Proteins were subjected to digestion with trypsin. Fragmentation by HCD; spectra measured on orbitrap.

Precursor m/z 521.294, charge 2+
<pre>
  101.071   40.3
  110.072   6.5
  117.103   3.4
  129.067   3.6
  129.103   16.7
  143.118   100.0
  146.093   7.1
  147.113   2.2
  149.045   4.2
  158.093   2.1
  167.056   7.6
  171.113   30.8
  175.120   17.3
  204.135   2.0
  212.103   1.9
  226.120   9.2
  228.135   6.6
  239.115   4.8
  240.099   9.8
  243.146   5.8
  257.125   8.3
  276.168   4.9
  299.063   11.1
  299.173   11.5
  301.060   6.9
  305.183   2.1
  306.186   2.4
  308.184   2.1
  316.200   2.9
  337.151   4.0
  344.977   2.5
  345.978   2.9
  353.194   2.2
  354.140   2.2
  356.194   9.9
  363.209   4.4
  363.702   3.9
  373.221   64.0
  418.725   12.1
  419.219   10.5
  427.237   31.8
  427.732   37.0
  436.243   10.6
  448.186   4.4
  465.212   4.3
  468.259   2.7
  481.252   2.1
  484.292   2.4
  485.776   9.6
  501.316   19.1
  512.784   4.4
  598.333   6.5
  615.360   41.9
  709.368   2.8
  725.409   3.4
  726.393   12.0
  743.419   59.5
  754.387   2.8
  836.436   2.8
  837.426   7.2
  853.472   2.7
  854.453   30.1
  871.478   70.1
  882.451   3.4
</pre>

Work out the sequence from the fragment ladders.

The precursor appears at m/z 521.294 with charge 2+; its neutral mass is 1040.573 Da.

Reading the y ions from the C-terminus, with water plus a proton (19.018) as the start:
y1 175.120: +156.102 = R
y2 276.168: +101.048 = T
y3 373.221: +97.053 = P
y4 501.316: +128.095 = K
y5 615.360: +114.044 = N
y6 743.419: +128.059 = Q
y7 871.478: +128.059 = Q
Remaining mass between the last y ion and MH+: 170.10 = a gap consistent with A + V, or G + L/I

b ions, from the N-terminus, starting at a proton (1.007):
b2 171.113: +170.106 = a gap consistent with A + V, or G + L/I
b3 299.173: +128.060 = Q

Result: <gap 170.106>QQNKPTR, incomplete where a mass is shown.

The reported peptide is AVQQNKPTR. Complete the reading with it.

AV accounts for the 170.106 gap (calc. 170.106).
Calculated mass 1040.573 Da; observed 1040.573 Da.

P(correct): 0.99
Matched peaks: 101.07 -> Imm-Q; 143.12 -> a2; 158.09 -> y1-NH3; 171.11 -> b2; 175.12 -> y1; 228.14 -> int VQ; 243.15 -> int NK; 257.13 -> int QQ; 276.17 -> y2; 299.17 -> b3; 308.18 -> y5^2+; 356.19 -> y3-NH3; 363.21 -> y6-H2O^2+; 363.70 -> y6-NH3^2+; 373.22 -> y3; 427.73 -> y7-NH3^2+; 436.24 -> y7^2+; 468.26 -> int QNKP; 484.29 -> y4-NH3; 485.78 -> y8^2+; 501.32 -> y4; 512.78 -> p-NH3^2+; 598.33 -> y5-NH3; 615.36 -> y5; 725.41 -> y6-H2O; 726.39 -> y6-NH3; 743.42 -> y6; 853.47 -> y7-H2O; 854.45 -> y7-NH3; 871.48 -> y7